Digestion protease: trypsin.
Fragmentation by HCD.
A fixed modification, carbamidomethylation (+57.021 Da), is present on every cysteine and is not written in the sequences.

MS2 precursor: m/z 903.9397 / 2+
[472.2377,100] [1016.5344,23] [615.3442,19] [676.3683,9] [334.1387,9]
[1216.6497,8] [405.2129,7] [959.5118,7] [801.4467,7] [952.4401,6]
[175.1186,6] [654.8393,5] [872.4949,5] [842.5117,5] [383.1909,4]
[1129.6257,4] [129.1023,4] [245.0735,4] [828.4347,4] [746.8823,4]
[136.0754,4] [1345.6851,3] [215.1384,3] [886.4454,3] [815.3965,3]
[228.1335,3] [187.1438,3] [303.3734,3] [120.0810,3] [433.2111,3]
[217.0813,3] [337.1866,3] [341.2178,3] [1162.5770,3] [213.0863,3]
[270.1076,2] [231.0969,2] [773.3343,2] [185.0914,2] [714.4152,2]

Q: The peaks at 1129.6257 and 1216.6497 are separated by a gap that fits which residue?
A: Delta = 87.0240; match: serine (S) (residue mass 87.0320).

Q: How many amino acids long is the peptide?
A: Its length is 18 residues.

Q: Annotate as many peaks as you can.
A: {"175.1186": "y1 +R", "405.2129": "y3 +TE", "615.3442": "y5 +PL", "714.4152": "y6 +V", "801.4467": "y7 +S", "959.5118": "y9 +SA", "1016.5344": "y10 +G", "1129.6257": "y11 +L", "1216.6497": "y12 +S", "1345.6851": "y13 +E", "773.3343": "b8-H2O"}

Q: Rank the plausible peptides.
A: GSESTESLGSASVPLTER, high

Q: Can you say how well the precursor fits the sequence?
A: Calculated m/z: 903.9394; error: +0.3 ppm.

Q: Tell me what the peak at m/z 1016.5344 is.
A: You are looking at y10 at m/z 1016.5344, which corresponds to the last 10 residues (GSASVPLTER), charge 1+.